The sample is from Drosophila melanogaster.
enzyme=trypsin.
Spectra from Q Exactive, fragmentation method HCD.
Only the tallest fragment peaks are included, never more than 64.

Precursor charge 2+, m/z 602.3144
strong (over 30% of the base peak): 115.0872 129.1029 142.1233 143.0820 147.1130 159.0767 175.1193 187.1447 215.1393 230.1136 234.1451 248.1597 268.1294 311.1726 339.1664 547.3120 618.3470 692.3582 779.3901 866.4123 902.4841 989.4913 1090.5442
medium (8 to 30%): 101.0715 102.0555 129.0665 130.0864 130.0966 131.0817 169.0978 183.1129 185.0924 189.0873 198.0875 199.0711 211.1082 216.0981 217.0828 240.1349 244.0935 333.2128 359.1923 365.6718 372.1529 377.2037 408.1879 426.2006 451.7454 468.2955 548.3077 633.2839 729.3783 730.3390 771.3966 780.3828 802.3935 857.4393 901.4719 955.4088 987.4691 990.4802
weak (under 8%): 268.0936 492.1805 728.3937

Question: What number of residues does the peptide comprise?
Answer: Peptide length = 11 residues.

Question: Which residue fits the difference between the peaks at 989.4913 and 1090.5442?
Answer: That is a gap of 101.0529, so it matches threonine (T) (residue mass 101.0477).

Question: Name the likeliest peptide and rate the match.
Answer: ITDQQAGLETK
Reliability: high, 99%

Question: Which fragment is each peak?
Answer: [(187.1447, "a2"), (618.3470, "y6"), (129.1029, "y1-H2O"), (989.4913, "y9"), (547.3120, "y5"), (248.1597, "y2"), (147.1130, "y1"), (1090.5442, "y10"), (215.1393, "b2"), (101.0715, "imm Q"), (130.0864, "y1-NH3"), (857.4393, "y8-NH3"), (102.0555, "imm E"), (729.3783, "y7-NH3"), (377.2037, "y3"), (359.1923, "y3-H2O"), (372.1529, "internal DQQ"), (728.3937, "y7-H2O")]